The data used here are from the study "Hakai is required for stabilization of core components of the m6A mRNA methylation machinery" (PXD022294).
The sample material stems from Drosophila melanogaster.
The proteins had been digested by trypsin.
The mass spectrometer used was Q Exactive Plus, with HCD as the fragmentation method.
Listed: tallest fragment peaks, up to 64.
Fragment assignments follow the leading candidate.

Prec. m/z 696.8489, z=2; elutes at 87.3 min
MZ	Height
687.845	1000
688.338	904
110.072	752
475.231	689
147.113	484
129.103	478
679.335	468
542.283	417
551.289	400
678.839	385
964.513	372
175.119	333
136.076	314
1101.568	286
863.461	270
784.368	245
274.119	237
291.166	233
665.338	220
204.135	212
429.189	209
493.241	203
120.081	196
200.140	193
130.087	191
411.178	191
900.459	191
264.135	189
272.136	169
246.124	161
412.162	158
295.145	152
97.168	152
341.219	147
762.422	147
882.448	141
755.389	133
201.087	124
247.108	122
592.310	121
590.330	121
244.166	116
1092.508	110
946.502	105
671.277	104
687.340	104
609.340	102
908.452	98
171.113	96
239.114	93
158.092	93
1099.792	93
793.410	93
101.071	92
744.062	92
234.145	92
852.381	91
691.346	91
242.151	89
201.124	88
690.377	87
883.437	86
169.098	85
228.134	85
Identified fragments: y1 +K 147.113, y2 +G 204.135, y3 +S 291.166, y4 +W[Oxidation] 493.241, y5 +V 592.310, y7 +GL 762.422, y8 +T 863.461, y9 +T 964.513, y10 +H 1101.568, y10(2+) 551.289, b3 +QYH 429.189, b8 900.459, y1-18 129.103, y1-17 130.087, y4-18 475.231, y9-18 946.502, y10-18(2+) 542.283, b2-18 274.119, b3-18 411.178, b3-17 412.162, b6-17 671.277, b7-17 784.368, b8-18 882.448, b8-17 883.437, a1 101.071, a2 264.135, prec-18(2+) 687.845, prec-17(2+) 688.338, internal-GL 171.113, internal-HT 239.114, Imm-H 110.072, Imm-Y 136.076
Leading candidate: QYHTTGLVW[Oxidation]SGK [probable]
Mods: oxidation on W9
Formula: C63H93N17O19
Calculated monoisotopic mass: 1391.6834 Da
Precursor error: -0.1 ppm
Matched intensity: 67%
Backbone bonds with an ion: 9 of 11
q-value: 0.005
Protein: Adenylyl cyclase-associated protein (capt, Q9VPX6)
Protein positions: 517-528
Taxon: Drosophila melanogaster
Observed mass: 1391.683 Da
Residues whose order the peaks leave open: Q1-Y2, G6-L7